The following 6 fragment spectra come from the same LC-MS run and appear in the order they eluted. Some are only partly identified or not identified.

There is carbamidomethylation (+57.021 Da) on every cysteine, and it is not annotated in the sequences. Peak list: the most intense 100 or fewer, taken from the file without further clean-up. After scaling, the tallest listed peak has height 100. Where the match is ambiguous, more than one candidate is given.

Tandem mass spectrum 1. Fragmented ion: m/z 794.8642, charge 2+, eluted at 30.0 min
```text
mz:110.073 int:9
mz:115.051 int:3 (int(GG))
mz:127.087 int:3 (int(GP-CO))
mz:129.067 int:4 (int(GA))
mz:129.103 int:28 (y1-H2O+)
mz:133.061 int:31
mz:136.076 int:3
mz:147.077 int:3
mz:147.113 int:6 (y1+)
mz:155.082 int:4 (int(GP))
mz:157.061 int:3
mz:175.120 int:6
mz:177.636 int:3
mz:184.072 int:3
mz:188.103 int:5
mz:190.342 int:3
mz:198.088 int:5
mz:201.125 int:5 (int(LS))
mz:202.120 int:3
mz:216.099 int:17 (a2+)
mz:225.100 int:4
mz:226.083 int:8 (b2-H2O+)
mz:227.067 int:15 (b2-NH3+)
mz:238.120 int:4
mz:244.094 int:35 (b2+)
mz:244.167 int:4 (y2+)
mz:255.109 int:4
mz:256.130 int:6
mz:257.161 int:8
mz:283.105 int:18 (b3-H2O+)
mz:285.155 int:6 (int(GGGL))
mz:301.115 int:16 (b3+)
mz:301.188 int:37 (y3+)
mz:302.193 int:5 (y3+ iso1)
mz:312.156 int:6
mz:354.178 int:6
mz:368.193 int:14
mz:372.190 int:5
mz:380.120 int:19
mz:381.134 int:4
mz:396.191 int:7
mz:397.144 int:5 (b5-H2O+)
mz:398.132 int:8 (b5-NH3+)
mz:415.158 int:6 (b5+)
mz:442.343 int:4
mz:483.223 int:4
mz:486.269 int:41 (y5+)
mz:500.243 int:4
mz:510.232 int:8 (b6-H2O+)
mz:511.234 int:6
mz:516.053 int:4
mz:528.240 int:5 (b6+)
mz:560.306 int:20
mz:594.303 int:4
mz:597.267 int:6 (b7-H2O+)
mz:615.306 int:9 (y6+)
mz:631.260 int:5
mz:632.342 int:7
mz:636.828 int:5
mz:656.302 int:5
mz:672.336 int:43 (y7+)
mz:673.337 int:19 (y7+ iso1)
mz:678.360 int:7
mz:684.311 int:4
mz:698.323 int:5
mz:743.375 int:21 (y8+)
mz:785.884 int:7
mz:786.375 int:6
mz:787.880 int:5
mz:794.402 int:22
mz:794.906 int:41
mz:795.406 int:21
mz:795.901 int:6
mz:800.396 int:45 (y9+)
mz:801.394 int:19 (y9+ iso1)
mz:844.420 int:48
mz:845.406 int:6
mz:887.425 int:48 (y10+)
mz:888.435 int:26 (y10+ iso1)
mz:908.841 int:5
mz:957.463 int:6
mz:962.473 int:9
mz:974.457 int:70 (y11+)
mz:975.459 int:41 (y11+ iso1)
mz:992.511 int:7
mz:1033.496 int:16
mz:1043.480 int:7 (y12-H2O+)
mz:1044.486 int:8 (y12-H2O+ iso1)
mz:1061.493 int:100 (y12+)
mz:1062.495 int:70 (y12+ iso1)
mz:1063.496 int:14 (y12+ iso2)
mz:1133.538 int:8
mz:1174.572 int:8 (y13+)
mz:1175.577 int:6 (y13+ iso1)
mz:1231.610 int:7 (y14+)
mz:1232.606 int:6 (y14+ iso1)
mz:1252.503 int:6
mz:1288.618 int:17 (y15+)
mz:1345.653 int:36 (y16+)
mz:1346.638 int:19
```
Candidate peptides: {"N[Deamidated]QGGGLSSSGAGEGQGPK": 0.70, "NQ[Deamidated]GGGLSSSGAGEGQGPK": 0.25}
Source protein: Bifunctional glutamate/proline--tRNA ligase (EPRS1, P07814)
Taxon: Homo sapiens
Measured neutral mass: 1587.714 Da

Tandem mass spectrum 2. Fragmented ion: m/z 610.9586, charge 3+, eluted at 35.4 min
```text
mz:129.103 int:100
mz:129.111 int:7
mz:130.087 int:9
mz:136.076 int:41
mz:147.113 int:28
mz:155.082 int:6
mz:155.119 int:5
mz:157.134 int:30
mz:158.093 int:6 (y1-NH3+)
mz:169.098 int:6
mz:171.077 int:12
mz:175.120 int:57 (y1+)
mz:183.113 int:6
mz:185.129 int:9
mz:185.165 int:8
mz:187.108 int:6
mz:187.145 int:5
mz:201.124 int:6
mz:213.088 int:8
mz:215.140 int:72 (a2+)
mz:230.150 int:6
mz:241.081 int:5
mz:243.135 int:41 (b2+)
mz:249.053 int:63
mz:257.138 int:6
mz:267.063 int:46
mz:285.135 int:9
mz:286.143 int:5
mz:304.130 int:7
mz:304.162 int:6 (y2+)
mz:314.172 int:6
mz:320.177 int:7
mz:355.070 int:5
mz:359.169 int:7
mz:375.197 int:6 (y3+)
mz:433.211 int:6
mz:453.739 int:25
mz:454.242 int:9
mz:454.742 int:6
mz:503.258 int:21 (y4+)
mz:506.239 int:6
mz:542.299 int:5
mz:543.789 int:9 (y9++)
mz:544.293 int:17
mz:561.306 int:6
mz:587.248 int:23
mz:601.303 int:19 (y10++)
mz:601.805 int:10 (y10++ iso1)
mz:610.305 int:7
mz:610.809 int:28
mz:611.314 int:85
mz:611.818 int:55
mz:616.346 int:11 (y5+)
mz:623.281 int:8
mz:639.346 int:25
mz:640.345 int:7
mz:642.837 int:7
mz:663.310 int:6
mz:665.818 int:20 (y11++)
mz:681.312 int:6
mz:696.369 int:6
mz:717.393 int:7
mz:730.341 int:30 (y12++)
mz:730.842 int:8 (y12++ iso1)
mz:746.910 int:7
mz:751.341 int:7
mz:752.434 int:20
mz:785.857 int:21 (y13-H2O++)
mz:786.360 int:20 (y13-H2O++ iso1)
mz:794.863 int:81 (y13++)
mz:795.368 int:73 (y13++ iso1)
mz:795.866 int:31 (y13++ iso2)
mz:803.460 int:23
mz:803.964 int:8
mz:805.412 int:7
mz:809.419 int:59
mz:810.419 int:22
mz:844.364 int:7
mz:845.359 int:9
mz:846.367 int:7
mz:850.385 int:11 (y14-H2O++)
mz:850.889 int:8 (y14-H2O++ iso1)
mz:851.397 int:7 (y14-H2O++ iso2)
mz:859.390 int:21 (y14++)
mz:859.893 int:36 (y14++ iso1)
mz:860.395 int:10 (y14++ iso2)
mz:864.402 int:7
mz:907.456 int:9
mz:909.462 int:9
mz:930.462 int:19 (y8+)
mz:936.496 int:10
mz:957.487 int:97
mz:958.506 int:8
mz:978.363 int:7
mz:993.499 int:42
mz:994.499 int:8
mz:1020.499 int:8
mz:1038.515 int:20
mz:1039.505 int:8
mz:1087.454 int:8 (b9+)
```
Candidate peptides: {"LEEEEDRGQ[Deamidated]QLQAER": 0.80, "LEEEEDRGQQ[Deamidated]LQAER": 0.15}
Source protein: Myosin-11 (MYH11, P35749)
Taxon: Homo sapiens
Measured neutral mass: 1829.854 Da

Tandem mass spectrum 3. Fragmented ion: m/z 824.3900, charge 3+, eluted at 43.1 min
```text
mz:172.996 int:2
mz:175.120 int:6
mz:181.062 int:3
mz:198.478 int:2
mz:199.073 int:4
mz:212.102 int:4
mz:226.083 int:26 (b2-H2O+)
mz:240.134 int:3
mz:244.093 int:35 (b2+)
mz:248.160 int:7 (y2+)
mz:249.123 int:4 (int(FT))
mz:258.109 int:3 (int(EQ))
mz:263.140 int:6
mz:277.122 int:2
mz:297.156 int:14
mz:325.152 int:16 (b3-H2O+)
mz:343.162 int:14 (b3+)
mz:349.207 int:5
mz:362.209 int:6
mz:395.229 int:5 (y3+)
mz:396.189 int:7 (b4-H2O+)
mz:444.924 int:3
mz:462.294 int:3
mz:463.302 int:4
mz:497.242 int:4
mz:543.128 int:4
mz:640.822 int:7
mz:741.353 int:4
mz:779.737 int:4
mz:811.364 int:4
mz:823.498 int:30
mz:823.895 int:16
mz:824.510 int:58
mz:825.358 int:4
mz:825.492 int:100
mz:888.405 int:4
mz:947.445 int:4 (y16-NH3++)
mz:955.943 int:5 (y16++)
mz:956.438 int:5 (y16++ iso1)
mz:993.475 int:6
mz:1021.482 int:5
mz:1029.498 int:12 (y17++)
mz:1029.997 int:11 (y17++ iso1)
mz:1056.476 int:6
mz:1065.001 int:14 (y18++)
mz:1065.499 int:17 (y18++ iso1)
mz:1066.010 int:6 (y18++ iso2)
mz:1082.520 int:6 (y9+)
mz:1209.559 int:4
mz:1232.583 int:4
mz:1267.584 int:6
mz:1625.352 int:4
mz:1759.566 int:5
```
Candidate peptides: {"ENVAFEQEKEGKSNEKNDFTK": 0.90}
Mods: none
Matched intensity: 36%
Cleavages seen: 7 of 20
Source protein: Serine beta-lactamase-like protein LACTB, mitochondrial (LACTB, P83111)
Taxon: Homo sapiens
Measured neutral mass: 2470.148 Da
Stretches of unproven order: E1-N2, E6-K12, S13-D18, T20-K21

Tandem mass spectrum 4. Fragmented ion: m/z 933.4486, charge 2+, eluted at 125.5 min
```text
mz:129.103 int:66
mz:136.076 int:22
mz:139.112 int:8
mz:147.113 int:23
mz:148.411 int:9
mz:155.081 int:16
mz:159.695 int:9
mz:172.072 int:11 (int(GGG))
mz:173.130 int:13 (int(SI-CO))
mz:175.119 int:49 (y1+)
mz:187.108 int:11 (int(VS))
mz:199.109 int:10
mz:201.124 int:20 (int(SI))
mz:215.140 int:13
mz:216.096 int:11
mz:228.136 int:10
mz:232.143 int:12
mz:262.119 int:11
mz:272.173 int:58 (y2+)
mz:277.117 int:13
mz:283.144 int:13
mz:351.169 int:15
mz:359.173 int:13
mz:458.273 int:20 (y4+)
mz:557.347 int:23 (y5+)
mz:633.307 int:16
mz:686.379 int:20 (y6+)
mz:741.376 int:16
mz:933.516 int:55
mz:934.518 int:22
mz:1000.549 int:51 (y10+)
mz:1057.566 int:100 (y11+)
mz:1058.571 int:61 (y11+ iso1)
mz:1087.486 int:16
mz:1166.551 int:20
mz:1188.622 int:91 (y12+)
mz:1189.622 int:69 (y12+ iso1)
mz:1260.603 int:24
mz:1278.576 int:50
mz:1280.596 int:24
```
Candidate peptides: {"GDFN[Deamidated]SRMGGGSIEVSVPR": 0.80, "GDFNSRMGGGSIEVSVPR at M+1": 0.05}
Source protein: Far upstream element-binding protein 3 (FUBP3, Q96I24)
Taxon: Homo sapiens
Measured neutral mass: 1864.883 Da

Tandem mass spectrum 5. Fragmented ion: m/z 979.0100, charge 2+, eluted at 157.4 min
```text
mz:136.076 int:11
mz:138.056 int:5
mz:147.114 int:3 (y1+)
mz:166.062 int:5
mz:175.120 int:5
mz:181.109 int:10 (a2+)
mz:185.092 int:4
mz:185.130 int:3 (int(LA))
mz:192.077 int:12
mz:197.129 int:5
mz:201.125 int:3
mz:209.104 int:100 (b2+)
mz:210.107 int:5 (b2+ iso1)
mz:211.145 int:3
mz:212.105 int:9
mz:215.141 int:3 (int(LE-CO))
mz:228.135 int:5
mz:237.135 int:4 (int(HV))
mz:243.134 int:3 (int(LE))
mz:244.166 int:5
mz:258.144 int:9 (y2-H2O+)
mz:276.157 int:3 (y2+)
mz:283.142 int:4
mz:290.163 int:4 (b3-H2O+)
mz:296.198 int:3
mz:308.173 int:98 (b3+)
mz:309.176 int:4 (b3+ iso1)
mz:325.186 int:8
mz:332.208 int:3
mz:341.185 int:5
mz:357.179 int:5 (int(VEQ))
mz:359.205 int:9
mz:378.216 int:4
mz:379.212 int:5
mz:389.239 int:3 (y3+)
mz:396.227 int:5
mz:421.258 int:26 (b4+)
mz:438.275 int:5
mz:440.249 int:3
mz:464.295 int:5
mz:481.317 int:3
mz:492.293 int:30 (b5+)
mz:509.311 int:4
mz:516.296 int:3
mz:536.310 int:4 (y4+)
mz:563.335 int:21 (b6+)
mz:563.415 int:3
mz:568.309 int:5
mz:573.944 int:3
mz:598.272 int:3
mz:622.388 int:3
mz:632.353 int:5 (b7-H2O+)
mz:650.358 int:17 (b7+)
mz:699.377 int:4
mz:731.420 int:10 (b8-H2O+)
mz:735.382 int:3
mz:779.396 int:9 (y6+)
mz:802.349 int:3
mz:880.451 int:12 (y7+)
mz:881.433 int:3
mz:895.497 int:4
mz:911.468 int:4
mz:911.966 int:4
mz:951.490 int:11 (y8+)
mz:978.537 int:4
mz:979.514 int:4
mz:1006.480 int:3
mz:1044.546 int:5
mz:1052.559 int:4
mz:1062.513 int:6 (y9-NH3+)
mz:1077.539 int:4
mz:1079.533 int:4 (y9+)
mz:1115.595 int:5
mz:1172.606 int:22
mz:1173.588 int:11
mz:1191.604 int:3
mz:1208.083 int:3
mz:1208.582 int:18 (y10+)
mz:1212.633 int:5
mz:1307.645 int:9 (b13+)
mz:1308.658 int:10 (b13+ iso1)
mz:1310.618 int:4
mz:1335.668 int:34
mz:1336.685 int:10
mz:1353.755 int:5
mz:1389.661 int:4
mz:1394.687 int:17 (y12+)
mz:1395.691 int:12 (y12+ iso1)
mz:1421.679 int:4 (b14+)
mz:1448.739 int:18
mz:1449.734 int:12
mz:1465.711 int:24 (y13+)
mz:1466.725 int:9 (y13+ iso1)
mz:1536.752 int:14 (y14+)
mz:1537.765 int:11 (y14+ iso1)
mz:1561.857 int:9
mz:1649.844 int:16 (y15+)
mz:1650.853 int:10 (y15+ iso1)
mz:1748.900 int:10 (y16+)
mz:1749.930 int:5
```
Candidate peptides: {"AHVLAASVEQATENFLEK": 0.45, "AHVLAASVEQATQN[Deamidated]FLEK": 0.40}
Measured neutral mass: 1956.005 Da

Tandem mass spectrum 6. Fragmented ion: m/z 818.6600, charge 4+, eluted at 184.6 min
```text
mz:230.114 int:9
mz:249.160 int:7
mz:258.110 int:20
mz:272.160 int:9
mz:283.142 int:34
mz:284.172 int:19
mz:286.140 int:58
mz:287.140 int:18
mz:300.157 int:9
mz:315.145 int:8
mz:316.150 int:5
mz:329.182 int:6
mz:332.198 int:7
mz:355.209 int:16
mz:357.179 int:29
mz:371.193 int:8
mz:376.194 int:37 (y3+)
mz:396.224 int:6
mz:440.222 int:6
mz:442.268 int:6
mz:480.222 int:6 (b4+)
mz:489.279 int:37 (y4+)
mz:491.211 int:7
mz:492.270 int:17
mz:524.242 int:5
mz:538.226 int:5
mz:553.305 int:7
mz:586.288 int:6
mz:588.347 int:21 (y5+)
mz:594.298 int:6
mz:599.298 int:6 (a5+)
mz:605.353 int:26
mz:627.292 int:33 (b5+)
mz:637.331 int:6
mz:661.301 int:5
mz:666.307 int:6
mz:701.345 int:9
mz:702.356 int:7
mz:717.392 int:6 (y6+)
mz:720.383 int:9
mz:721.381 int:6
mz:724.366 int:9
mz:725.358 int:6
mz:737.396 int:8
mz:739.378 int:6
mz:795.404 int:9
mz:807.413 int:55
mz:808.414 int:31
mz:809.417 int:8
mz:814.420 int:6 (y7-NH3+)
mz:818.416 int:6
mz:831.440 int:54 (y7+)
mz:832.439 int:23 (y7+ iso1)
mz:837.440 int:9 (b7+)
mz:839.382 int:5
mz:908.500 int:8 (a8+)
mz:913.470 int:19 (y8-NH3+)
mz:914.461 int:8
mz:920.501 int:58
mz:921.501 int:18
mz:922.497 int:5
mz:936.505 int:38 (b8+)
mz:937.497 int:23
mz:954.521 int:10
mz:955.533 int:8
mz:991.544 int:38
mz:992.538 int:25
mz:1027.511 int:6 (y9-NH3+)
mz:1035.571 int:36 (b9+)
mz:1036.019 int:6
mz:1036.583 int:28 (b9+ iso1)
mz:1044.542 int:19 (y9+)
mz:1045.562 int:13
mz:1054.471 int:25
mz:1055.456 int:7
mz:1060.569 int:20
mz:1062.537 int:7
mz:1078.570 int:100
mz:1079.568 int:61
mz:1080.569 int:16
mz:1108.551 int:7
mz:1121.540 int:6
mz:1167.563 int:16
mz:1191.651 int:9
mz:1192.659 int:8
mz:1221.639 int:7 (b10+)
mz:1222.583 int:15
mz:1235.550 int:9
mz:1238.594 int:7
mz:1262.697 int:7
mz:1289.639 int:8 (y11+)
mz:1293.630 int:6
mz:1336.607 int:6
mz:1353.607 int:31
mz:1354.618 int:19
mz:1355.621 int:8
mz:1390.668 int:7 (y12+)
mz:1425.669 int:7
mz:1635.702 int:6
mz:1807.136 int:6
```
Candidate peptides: {"LNDHFPLVVWQTGSGTQTNMNVNEVISNR at M+1": 0.90}
Mods: none
Matched intensity: 26%
Cleavages seen: 14 of 28
Source protein: Fumarate hydratase, mitochondrial (FH, P07954)
Taxon: Homo sapiens
Measured neutral mass: 3270.611 Da (M+1 peak)
Stretches of unproven order: L1-H4, P6-L7, Q11-Q17, N19-M20, N21-V22, S27-R29

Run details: Organism: Homo sapiens. Cleavage enzyme: trypsin. Ion dissociation was performed by HCD.